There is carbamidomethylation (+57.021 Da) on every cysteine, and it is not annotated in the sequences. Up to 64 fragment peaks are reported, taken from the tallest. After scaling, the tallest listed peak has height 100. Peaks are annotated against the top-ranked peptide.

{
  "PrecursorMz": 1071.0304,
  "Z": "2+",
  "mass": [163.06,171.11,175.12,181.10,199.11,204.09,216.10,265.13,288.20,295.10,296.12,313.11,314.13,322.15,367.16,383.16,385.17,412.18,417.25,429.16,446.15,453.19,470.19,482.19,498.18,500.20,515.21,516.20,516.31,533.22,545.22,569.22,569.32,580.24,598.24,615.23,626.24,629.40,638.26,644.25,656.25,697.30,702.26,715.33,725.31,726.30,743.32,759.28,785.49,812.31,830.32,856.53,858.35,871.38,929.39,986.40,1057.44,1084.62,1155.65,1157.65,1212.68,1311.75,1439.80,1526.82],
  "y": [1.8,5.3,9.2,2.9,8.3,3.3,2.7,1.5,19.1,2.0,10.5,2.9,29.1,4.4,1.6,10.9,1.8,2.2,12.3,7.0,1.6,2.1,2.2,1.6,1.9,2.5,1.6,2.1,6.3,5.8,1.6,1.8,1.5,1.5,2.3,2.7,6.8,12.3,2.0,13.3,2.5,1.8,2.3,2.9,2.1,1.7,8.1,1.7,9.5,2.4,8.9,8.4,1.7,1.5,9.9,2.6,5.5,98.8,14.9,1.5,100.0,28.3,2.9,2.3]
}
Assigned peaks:
int. PT-CO 171.11
y1 175.12
int. PT-H2O 181.10
int. PT 199.11
int. SQ 216.10
y2 288.20
int. DPT-H2O 296.12
int. DPT 314.13
b4-H2O 367.16
b4 385.17
y3 417.25
int. DPTD 429.16
b5-H2O 482.19
b5 500.20
y4 516.31
int. PMAGVL 569.32
b6 615.23
y5 629.40
int. PTDS(+27.99)SQ 644.25
b7 702.26
y7 785.49
b8-H2O 812.31
b8 830.32
y8 856.53
b9 929.39
b10 986.40
b11 1057.44
y10 1084.62
y11 1155.65
y12 1212.68
y13 1311.75
y14 1439.80
Best candidate: ADPTDS(+27.99)SQVGAPMAGVLVELR - 70%; ADPTDSS(+27.99)QVGAPMAGVLVELR - 15%
Source protein: Pyruvate carboxylase (SMACR_05967, A0A8S8ZUM7)
Residues: 1074-1094
Taxon: Sordaria macrospora
Observed mass: 2140.046 Da

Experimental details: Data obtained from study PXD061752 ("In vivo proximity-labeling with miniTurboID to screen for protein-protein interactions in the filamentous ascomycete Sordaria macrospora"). Species of origin: Sordaria macrospora. Recorded for this sample: material: mycelium, biotin affinity-enriched proteins; medium: Biomalt maize medium. The protease used was trypsin. MS instrument: Q Exactive HF. Note that fragments of known charge are reported as if singly charged.